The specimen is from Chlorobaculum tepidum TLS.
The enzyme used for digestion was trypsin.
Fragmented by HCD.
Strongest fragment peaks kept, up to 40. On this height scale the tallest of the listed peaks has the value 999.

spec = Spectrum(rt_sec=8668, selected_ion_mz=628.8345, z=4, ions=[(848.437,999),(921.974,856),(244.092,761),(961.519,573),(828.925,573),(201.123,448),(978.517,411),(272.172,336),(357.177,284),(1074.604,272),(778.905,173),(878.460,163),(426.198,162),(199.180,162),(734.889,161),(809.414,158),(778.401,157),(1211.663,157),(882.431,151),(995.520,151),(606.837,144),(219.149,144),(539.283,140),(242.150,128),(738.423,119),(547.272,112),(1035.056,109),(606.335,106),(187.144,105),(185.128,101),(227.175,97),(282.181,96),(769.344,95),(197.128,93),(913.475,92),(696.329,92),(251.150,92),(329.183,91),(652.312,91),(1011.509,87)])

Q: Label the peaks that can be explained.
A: y2 +PR (272.172), y5 +NHE (652.312), y7 +PV (848.437), y8 +L (961.519), y9 +L (1074.604), y10 +H (1211.663), y10++ (606.335), y13++ +GEA (734.889), y14++ +S (778.401), y15++ +T (828.925), y16++ +V (878.460), y17++ +S (921.974), y18++ +L (978.517), y19++ +L (1035.056), b2 +TV (201.123), b5-H2O (426.198), b6-H2O (539.283), internal AL (185.128), internal PV (197.128), internal LL-CO (199.180), internal LL (227.175), internal GAL (242.150), internal DGA (244.092), internal HL (251.150), internal DGAL (357.177), y10++ 13C (606.837), y14++ 13C (778.905)

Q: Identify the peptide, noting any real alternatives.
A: TVDGALLSVTSGEAHLLPVNHEPR - confident

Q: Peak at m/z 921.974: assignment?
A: Identity of m/z 921.974: y17++ - the last 17 residues (SVTSGEAHLLPVNHEPR), charge 2+.

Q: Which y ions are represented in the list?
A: y2, y5, y7, y8, y9, y10, y13, y14, y15, y16, y17, y18 and y19.

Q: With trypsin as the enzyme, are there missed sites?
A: None were missed.

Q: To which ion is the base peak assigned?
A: m/z 848.437 represents y7, namely the last 7 residues (PVNHEPR), charge 1+.